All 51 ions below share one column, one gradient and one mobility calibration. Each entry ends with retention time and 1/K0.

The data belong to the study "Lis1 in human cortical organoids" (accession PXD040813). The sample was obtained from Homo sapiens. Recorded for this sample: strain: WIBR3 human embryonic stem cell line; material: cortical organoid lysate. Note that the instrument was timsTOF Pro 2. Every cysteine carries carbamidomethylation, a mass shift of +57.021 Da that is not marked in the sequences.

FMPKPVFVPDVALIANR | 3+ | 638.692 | 71.6 min | 0.830
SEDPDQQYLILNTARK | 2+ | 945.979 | 41.6 min | 1.099
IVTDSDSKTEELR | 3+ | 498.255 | 15.9 min | 0.769
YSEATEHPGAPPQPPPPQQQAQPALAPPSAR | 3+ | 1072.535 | 38.9 min | 1.038
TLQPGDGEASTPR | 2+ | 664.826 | 16.3 min | 0.928
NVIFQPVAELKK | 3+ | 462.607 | 44.7 min | 0.746
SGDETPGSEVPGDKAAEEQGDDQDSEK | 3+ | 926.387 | 21.6 min | 0.919
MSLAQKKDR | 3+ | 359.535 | 3.2 min | 0.672
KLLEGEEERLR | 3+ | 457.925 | 20.5 min | 0.761
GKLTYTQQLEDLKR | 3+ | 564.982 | 31.6 min | 0.805
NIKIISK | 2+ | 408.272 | 10.8 min | 0.722
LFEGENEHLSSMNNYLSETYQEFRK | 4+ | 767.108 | 65.0 min | 0.921
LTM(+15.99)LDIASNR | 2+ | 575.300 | 32.0 min | 0.870
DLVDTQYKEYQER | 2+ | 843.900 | 32.6 min | 1.029
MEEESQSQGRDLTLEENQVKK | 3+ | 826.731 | 23.2 min | 0.996
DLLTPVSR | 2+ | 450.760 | 37.3 min | 0.774
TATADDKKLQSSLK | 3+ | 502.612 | 10.4 min | 0.782
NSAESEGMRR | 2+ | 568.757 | 2.1 min | 0.839
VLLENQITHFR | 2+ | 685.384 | 43.7 min | 0.986
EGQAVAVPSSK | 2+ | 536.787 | 19.9 min | 0.856
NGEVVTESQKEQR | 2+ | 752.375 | 4.2 min | 1.007
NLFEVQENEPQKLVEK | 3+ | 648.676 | 48.5 min | 0.873
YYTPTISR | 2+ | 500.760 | 27.6 min | 0.819
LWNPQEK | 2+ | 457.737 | 19.4 min | 0.773
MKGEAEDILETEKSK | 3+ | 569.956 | 23.2 min | 0.823
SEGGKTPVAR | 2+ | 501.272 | 3.1 min | 0.778
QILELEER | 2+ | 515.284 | 35.4 min | 0.845
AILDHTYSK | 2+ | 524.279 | 14.5 min | 0.846
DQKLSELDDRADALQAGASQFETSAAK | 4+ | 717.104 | 53.6 min | 0.951
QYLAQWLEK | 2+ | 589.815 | 52.2 min | 0.880
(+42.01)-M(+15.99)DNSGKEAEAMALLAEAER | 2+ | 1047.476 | 63.9 min | 1.151
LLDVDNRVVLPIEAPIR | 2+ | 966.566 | 68.2 min | 1.140
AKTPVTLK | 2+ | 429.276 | 8.5 min | 0.736
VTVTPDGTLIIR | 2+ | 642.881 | 51.8 min | 0.909
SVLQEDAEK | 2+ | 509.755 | 12.7 min | 0.830
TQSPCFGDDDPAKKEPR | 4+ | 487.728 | 17.0 min | 0.768
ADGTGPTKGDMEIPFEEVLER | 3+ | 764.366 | 66.3 min | 0.884
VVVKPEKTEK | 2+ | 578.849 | 3.8 min | 0.901
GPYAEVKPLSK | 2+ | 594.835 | 19.6 min | 0.894
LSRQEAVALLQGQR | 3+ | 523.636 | 40.7 min | 0.825
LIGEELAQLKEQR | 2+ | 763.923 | 44.0 min | 1.035
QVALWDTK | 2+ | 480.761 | 34.9 min | 0.788
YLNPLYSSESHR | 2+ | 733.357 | 29.4 min | 0.981
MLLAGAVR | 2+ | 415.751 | 32.9 min | 0.769
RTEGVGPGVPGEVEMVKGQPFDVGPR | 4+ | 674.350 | 53.7 min | 0.915
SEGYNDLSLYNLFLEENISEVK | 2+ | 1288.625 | 91.4 min | 1.252
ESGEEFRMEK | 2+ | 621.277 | 13.8 min | 0.893
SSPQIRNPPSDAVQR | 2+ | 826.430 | 16.9 min | 1.028
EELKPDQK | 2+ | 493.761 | 3.7 min | 0.807
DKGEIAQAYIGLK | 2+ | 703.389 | 41.6 min | 0.973
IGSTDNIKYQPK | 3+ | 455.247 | 16.2 min | 0.780